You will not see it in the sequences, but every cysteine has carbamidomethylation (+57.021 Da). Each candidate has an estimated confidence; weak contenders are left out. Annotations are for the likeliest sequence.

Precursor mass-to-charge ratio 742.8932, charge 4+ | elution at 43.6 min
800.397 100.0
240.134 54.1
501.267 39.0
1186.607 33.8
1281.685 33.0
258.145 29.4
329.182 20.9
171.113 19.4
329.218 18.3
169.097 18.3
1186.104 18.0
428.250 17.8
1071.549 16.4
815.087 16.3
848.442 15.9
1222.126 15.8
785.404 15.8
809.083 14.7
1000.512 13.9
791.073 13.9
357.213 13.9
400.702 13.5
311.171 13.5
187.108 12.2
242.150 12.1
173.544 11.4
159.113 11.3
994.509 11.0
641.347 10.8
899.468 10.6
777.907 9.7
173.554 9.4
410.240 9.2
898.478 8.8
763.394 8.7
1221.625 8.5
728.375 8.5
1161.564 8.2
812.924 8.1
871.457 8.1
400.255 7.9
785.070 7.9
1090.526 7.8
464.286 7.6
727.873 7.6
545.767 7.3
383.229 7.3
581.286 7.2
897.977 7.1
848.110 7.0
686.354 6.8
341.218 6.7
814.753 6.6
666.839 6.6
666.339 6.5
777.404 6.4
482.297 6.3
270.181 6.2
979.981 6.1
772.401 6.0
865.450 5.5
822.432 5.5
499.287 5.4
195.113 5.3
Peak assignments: a(2) = 159.113 | b(2)-H2O = 169.097 | internal AV = 171.113 | b(2) = 187.108 | b(3)-H2O = 240.134 | internal AVA = 242.150 | b(3) = 258.145 | internal VAV = 270.181 | internal SAVA = 329.182 | a(4) = 329.218 | internal AVAV = 341.218 | b(4) = 357.213 | internal TPIA = 383.229 | a(5) = 400.255 | y(7)^2 = 400.702 | b(5)-H2O = 410.240 | b(5) = 428.250 | internal PIATV = 482.297 | y(4) = 501.267 | y(12)^2 = 641.347 | y(23)^3 = 791.073 | y(7) = 800.397 | y(24)^3 = 814.753 | y(24)^3 iso1 = 815.087 | y(26)^3 = 871.457 | b(28)^3 = 898.478 | y(8) = 899.468 | y(9) = 1000.512 | y(10) = 1071.549 | y(23)^2 = 1186.104 | y(23)^2 iso1 = 1186.607 | y(24)^2 = 1221.625 | y(24)^2 iso1 = 1222.126 | y(12) = 1281.685
Assignment: VSAVAVAPTSVHSSVGHTPIATVPAMPQEK
P(correct): 90%
Mods: none; Chemical formula: C130H214N36O41S; Monoisotopic mass: 2967.5488 Da; Protein: Ribosome-binding protein 1 (Rrbp1, Q99PL5); Location: 102-131; Species: Mus musculus

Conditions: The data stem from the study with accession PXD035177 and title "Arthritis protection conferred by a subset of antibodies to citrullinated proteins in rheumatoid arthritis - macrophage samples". Organism of origin: Mus musculus. Conditions of this sample: material: macrophage protein extract; treatment: LPS stimulation overnight; dose: 500 ng/ml LPS; extract: immunoprecipitation with biotinylated monoclonal antibody. The peptides come from proteins digested with trypsin. Spectra were recorded on Orbitrap Fusion Lumos using HCD fragmentation.